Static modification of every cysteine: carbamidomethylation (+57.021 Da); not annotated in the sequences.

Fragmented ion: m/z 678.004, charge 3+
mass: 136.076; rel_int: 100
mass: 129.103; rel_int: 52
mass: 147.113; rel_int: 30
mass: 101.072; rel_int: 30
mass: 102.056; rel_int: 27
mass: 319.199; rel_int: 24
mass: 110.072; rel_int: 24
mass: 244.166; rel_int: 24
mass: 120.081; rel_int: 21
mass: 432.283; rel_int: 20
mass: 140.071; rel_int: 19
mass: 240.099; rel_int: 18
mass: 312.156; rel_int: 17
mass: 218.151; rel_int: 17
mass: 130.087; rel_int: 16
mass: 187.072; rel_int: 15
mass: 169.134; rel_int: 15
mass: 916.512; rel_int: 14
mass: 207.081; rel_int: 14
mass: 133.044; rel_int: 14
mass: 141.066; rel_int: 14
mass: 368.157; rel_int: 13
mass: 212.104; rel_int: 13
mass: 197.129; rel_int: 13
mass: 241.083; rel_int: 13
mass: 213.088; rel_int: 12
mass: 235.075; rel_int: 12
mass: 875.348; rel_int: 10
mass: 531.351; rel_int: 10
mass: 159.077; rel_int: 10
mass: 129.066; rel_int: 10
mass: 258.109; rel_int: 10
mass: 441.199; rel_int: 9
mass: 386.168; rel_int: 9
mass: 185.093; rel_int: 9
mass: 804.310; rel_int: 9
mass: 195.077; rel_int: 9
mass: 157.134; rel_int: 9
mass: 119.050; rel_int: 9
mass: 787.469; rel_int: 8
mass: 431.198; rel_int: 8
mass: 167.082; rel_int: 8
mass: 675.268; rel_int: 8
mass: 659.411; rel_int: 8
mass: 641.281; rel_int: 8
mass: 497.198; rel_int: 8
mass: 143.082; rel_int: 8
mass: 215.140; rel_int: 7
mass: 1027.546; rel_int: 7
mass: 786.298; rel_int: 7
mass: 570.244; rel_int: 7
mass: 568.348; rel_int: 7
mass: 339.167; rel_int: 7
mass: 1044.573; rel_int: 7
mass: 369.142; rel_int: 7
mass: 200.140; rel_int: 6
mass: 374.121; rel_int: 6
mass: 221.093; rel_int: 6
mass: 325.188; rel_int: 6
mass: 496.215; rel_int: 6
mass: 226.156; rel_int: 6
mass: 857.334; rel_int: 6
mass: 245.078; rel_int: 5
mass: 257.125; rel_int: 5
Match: M(+15.99)SPVDEEALQEQQVLTAK (confidence 0.99)
Calculated monoisotopic mass: 2030.9830 Da | Share of listed intensity explained: 47% | Cleavages seen: 14 of 17 | Protein match: Angiotensinogen (AGT, F6W4R2) | Protein positions: 92-109 | Precursor neutral mass: 2030.990 Da
Assigned peaks: 147.113 = y1, 218.151 = y2, 319.199 = y3, 432.283 = y4, 531.351 = y5, 659.411 = y6, 787.469 = y7, 916.512 = y8, 1044.573 = y9, 235.075 = b2, 431.198 = b4, 675.268 = b6, 804.310 = b7, 875.348 = b8, 129.103 = y1-H2O, 130.087 = y1-NH3, 200.140 = y2-H2O, 1027.546 = y9-NH3, 786.298 = b7-H2O, 857.334 = b8-H2O, 207.081 = a2, 312.156 = int. PVD, 368.157 = int. QEQ-H2O, 374.121 = int. DEE, 386.168 = int. QEQ, 441.199 = int. PVDE, 570.244 = int. PVDEE, 641.281 = int. PVDEEA, 101.072 = immonium Q, 102.056 = immonium E

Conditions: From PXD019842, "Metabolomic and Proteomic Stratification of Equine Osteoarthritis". The sample derives from Equus caballus. Conditions of this sample: material: synovial fluid; extract: native (no depletion). Digestion of the proteins employed trypsin. MS/MS acquired on Q Exactive.